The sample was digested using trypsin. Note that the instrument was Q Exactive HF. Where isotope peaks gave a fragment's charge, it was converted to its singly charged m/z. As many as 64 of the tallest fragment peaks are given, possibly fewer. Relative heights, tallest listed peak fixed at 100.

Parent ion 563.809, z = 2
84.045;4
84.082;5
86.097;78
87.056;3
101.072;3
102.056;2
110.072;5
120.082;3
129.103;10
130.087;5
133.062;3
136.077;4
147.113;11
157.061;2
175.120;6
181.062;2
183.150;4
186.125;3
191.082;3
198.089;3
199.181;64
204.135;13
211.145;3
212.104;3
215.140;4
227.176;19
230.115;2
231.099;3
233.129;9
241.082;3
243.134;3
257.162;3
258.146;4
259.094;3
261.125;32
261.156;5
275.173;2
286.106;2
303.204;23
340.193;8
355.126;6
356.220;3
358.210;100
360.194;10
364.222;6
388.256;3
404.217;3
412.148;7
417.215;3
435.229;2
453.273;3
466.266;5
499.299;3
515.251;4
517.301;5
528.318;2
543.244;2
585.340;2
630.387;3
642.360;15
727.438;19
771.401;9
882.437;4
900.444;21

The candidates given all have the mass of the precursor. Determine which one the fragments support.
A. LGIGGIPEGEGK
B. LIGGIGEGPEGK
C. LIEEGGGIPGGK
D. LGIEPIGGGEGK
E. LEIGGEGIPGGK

Option C, LIEEGGGIPGGK. Tally of matched b and y ions: 2 for A, 4 for B, 11 for C, 2 for D and 8 for E.

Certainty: 0.99
Annotated peaks: 147.113 (y(1)), 204.135 (y(2)), 261.156 (y(3)), 358.210 (y(4)), 528.318 (y(6)), 585.340 (y(7)), 642.360 (y(8)), 771.401 (y(9)), 900.444 (y(10)), 227.176 (b(2)), 356.220 (b(3)), 129.103 (y(1)-18), 130.087 (y(1)-17), 186.125 (y(2)-18), 882.437 (y(10)-18), 199.181 (a(2)), 183.150 (int IP-28), 211.145 (int IP), 212.104 (int PGG), 215.140 (int IE-28), 231.099 (int EE-28), 241.082 (int EE-18), 243.134 (int IE), 259.094 (int EE), 84.045 (Imm-E-18), 84.082 (Imm-K-17), 86.097 (Imm-L/I), 102.056 (Imm-E)